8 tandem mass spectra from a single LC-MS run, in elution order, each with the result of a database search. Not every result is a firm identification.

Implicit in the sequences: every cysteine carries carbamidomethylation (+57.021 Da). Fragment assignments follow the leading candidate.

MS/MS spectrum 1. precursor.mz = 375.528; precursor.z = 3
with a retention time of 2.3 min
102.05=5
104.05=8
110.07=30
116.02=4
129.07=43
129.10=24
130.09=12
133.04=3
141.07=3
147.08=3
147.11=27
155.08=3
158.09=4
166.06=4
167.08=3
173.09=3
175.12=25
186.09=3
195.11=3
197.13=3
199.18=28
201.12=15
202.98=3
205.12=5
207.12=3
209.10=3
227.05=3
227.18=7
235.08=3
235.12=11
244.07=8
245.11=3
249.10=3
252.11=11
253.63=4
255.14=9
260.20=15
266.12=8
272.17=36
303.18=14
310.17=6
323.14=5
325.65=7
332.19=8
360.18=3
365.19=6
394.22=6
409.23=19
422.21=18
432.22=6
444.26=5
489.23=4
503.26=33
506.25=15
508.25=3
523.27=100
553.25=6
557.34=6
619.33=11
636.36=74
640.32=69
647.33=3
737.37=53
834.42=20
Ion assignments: {"imm. E": 102.05, "imm. M": 104.05, "y(1)-H2O": 129.10, "y(1)-NH3": 130.09, "y(1)": 147.11, "b(4)-NH3(2+)": 245.11, "b(4)(2+)": 253.63, "y(5)(2+)": 310.17, "b(4)": 506.25, "y(5)": 619.33}
Candidates, best first:
1. KMVM[Oxidation]ETIEK (prob. 0.45)
2. KM[Oxidation]VMETIEK (prob. 0.15)
Same sequence; the site is what is uncertain.

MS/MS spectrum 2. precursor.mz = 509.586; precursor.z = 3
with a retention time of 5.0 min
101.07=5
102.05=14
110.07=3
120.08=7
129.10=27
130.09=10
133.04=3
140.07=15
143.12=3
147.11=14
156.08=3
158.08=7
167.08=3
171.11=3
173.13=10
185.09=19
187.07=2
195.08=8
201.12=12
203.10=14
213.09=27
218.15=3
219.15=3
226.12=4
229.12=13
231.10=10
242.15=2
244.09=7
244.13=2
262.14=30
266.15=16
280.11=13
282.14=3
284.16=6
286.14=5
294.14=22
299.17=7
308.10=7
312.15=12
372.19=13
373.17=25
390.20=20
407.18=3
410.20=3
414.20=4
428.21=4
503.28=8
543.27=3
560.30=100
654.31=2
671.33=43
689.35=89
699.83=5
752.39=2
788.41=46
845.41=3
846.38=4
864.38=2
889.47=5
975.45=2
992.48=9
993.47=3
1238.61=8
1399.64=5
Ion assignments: {"imm. F": 120.08, "y(1)-H2O": 129.10, "y(1)-NH3": 130.09, "imm. C(cam)": 133.04, "y(1)": 147.11, "y(2)-H2O": 244.13, "y(2)": 262.14, "y(7)-H2O(2+)": 414.20, "y(11)(2+)": 699.83, "y(7)": 845.41, "y(8)-NH3": 975.45, "y(8)": 992.48, "y(10)": 1238.61}
Candidates, best first:
1. KCFVFDRPTNDK (prob. 0.90)
Modifications: only the fixed ones | Chemical formula: C67H103N19O20S
Looks chimeric with: ETVEGLQDK/2 at m/z 509.76, with b(2) 231.10, y(3) 390.20, y(4) 503.28, y(5) 560.30, y(6) 689.35, y(7) 788.41, y(8) 889.47

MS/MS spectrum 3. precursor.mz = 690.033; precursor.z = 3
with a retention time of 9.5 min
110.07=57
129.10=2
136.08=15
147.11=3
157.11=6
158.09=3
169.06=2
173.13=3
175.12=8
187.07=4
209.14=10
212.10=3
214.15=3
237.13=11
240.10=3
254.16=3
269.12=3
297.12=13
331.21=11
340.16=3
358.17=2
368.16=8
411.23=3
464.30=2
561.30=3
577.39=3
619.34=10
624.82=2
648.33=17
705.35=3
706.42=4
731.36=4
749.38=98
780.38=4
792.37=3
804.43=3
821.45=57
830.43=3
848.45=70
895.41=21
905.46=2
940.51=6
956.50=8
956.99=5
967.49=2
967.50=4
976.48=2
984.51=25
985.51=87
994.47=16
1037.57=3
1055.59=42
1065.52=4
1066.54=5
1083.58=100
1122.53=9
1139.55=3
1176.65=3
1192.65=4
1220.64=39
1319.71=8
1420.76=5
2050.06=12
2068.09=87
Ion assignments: {"imm. H": 110.07, "imm. Y": 136.08, "y(1)-H2O": 157.11, "y(1)-NH3": 158.09, "EG-H2O internal": 169.06, "y(1)": 175.12, "EG internal": 187.07, "b(2)-NH3": 237.13, "b(2)": 254.16, "y(3)": 331.21, "b(7)(2+)": 411.23, "b(4)": 464.30, "y(5)": 561.30, "b(5)": 577.39, "y(6)": 648.33, "b(6)": 706.42, "y(7)-H2O": 731.36, "y(7)": 749.38, "b(7)-NH3": 804.43, "b(7)": 821.45, "y(8)-H2O": 830.43, "y(8)": 848.45, "y(17)(2+)": 956.50, "b(8)-NH3": 967.49, "y(9)-H2O": 967.50, "b(8)": 984.51, "y(9)": 985.51, "a(9)": 1055.59, "b(9)": 1083.58, "a(10)": 1192.65, "b(10)": 1220.64, "b(11)": 1319.71, "b(12)": 1420.76, "precursor": 2068.09}
Candidates, best first:
1. RPPILEDYVHVTSTEGVR (prob. 0.99)
Modifications: none | Chemical formula: C91H146N26O29

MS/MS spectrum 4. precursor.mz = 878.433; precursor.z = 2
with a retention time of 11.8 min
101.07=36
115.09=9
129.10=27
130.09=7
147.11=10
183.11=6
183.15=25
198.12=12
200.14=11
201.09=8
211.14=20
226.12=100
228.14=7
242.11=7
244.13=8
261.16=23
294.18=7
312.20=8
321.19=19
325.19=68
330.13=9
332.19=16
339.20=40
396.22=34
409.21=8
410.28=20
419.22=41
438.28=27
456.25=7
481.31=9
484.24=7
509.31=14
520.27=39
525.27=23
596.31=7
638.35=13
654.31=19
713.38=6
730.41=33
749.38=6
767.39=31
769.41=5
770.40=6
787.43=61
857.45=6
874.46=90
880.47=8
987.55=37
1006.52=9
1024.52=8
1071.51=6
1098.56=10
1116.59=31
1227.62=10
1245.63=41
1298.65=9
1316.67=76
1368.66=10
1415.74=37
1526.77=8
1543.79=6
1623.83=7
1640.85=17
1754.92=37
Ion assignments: {"y(1)-H2O": 129.10, "y(1)-NH3": 130.09, "y(1)": 147.11, "y(2)-H2O": 244.13, "y(3)": 409.21, "b(11)": 1071.51, "y(12)": 1368.66}
Candidates, best first:
1. KMGAPESGLAEYLFDK (prob. 0.70)

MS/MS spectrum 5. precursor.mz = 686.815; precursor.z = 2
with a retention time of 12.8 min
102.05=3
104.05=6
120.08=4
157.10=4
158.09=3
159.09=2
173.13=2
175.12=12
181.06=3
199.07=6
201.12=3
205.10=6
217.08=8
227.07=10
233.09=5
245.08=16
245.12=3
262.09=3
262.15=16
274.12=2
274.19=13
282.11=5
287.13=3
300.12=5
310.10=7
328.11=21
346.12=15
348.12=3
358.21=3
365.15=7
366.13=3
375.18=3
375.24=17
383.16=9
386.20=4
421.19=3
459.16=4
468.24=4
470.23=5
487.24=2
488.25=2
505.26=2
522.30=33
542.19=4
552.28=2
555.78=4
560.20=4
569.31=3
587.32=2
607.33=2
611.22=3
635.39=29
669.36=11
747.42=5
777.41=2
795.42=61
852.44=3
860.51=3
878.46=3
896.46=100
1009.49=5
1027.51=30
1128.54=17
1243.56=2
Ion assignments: {"a(1)": 102.05, "imm. M": 104.05, "imm. F": 120.08, "y(1)-NH3": 158.09, "LS-CO internal": 173.13, "y(1)": 175.12, "LS internal": 201.12, "TM-CO internal": 205.10, "a(2)": 217.08, "b(2)-H2O": 227.07, "TM internal": 233.09, "b(2)": 245.08, "y(2)-NH3": 245.12, "TC internal": 262.09, "y(2)": 262.15, "CL internal": 274.12, "b(3)-H2O": 328.11, "b(3)": 346.12, "y(3)-NH3": 358.21, "y(3)": 375.24, "CLF internal": 421.19, "b(4)-H2O": 459.16, "y(4)": 522.30, "y(9)-H2O(2+)": 555.78, "b(5)-H2O": 560.20, "y(5)": 635.39, "y(6)-H2O": 777.41, "y(6)": 795.42, "y(7)-H2O": 878.46, "y(7)": 896.46, "y(8)-H2O": 1009.49, "y(8)": 1027.51, "y(9)": 1128.54}
Candidates, best first:
1. EDTMTCLFLSR (prob. 0.99)
Modifications: only the fixed ones | Chemical formula: C57H93N15O20S2

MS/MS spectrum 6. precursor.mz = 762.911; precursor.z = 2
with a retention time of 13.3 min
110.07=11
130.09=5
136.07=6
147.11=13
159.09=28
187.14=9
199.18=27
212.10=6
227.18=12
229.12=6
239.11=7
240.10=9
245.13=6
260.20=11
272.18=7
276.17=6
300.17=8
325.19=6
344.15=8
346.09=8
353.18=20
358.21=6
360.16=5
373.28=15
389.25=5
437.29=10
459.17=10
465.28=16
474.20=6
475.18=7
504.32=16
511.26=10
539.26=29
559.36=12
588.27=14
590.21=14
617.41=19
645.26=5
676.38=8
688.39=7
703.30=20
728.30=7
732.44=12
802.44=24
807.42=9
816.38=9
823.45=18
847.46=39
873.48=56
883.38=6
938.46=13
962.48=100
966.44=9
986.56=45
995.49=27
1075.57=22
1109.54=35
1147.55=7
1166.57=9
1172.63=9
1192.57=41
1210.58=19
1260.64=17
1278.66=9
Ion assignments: {"imm. H": 110.07, "y(1)-NH3": 130.09, "y(1)": 147.11, "a(5)": 511.26, "b(5)": 539.26, "y(7)": 873.48, "y(8)": 986.56, "b(9)": 995.49, "y(10)": 1172.63}
Candidates, best first:
1. KSHDAIIDDLNRK (prob. 0.90)
Modifications: none | Chemical formula: C64H109N21O22

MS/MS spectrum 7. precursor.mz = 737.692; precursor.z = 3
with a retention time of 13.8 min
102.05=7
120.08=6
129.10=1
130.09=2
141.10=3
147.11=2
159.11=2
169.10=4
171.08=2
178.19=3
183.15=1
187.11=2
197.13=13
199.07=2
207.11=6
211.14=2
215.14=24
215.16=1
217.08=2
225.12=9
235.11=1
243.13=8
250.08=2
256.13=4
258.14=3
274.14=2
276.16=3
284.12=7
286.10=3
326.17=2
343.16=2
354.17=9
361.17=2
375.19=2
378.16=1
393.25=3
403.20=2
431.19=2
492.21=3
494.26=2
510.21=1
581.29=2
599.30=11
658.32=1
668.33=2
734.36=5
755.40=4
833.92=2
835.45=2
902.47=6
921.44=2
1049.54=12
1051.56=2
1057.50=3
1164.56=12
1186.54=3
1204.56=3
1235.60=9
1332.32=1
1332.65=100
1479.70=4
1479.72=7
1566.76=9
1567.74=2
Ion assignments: {"a(1)": 102.05, "imm. F": 120.08, "y(1)-H2O": 129.10, "y(1)-NH3": 130.09, "PA-CO internal": 141.10, "y(1)": 147.11, "SV-CO internal": 159.11, "PA internal": 169.10, "SV internal": 187.11, "ES-H2O internal": 199.07, "SF-CO internal": 207.11, "a(2)": 215.14, "ES internal": 217.08, "b(2)-H2O": 225.12, "SF internal": 235.11, "b(2)": 243.13, "SSV-H2O internal": 256.13, "y(2)-H2O": 258.14, "SSV internal": 274.14, "y(2)": 276.16, "PAD internal": 284.12, "b(3)-H2O": 354.17, "SSVS internal": 361.17, "SFPA internal": 403.20, "FPAD internal": 431.19, "y(5)-H2O": 581.29, "y(5)": 599.30, "y(11)-NH3(2+)": 658.32, "PADFFR internal": 734.36, "y(6)": 755.40, "y(7)": 902.47, "y(8)": 1049.54, "y(9)": 1164.56, "y(10)": 1235.60, "y(11)": 1332.65, "y(12)": 1479.72, "y(13)": 1566.76}
Candidates, best first:
1. ELESSVSFPADFFRPPEEK (prob. 0.99)
Modifications: none | Chemical formula: C101H147N23O33

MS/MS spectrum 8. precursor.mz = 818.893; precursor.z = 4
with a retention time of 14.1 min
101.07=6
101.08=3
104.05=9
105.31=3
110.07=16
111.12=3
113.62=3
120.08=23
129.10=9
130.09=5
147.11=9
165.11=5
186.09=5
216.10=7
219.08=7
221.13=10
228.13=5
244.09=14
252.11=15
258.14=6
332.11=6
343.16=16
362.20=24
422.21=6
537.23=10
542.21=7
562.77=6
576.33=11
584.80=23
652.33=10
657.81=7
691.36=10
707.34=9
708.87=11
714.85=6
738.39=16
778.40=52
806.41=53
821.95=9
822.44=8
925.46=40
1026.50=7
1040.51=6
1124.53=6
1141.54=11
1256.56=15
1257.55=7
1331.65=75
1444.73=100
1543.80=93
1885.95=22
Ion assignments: {"imm. Q": 101.07, "imm. M": 104.05, "imm. H": 110.07, "imm. F": 120.08, "y(1)-H2O": 129.10, "y(1)-NH3": 130.09, "y(1)": 147.11, "SQ internal": 216.10, "VQ internal": 228.13, "QD internal": 244.09, "b(2)": 252.11, "y(2)-NH3": 258.14, "DDT internal": 332.11, "VQD internal": 343.16, "y(3)": 362.20, "b(4)": 422.21, "b(5)": 537.23, "y(5)": 576.33, "b(11)(2+)": 584.80, "b(12)-NH3(2+)": 657.81, "y(6)": 691.36, "b(7)": 707.34, "PHQYIV internal": 738.39, "y(7)": 778.40, "b(8)": 806.41, "b(15)(2+)": 821.95, "y(8)": 925.46, "y(9)": 1026.50, "b(10)": 1040.51, "y(10)": 1141.54, "y(11)": 1256.56, "b(12)": 1331.65, "b(13)": 1444.73, "b(14)": 1543.80, "b(17)": 1885.95}
Candidates, best first:
1. HNGIDGLVPHQYIVVQDMDDTFSDTLSQK (prob. 0.99)
Modifications: none | Chemical formula: C142H218N38O49S

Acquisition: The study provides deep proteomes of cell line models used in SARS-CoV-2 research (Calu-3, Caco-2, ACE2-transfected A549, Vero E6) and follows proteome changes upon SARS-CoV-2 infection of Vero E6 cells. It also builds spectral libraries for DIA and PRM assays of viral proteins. Conditions of this sample: material: cells. The enzyme used for digestion was trypsin. The peptides were measured on Orbitrap Fusion Lumos.